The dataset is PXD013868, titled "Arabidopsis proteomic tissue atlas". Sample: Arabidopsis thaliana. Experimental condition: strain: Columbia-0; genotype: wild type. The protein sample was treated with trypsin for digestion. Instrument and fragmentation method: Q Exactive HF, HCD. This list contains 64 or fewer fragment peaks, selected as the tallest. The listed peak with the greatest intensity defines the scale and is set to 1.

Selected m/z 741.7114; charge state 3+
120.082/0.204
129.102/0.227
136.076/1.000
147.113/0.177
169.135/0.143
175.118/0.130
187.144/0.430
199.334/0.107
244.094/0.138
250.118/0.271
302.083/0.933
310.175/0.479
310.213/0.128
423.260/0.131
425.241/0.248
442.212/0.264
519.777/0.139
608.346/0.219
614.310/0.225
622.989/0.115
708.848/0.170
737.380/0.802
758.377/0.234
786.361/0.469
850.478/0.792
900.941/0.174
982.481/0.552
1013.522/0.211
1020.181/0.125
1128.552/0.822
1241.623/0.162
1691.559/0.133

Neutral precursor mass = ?
Subtract 1.00728 from the m/z and multiply the result by 3: 2222.112 Da.

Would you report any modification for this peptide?
No reportable modification.

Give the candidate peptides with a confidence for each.
GDPSKETAPVLDYLENALYK
Estimated confidence: 99%

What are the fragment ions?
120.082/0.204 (none)
129.102/0.227 (y1-H2O)
136.076/1.000 (imm(Y))
147.113/0.177 (y1)
169.135/0.143 (none)
175.118/0.130 (none)
187.144/0.430 (none)
199.334/0.107 (none)
244.094/0.138 (int EN)
250.118/0.271 (none)
302.083/0.933 (none)
310.175/0.479 (y2)
310.213/0.128 (int PVL)
423.260/0.131 (y3)
425.241/0.248 (int PVLD)
442.212/0.264 (b9^2)
519.777/0.139 (none)
608.346/0.219 (y5)
614.310/0.225 (int PSKETA)
622.989/0.115 (none)
708.848/0.170 (none)
737.380/0.802 (y6)
758.377/0.234 (none)
786.361/0.469 (b8)
850.478/0.792 (y7)
900.941/0.174 (b17^2)
982.481/0.552 (b10)
1013.522/0.211 (y8)
1020.181/0.125 (none)
1128.552/0.822 (y9)
1241.623/0.162 (y10)
1691.559/0.133 (none)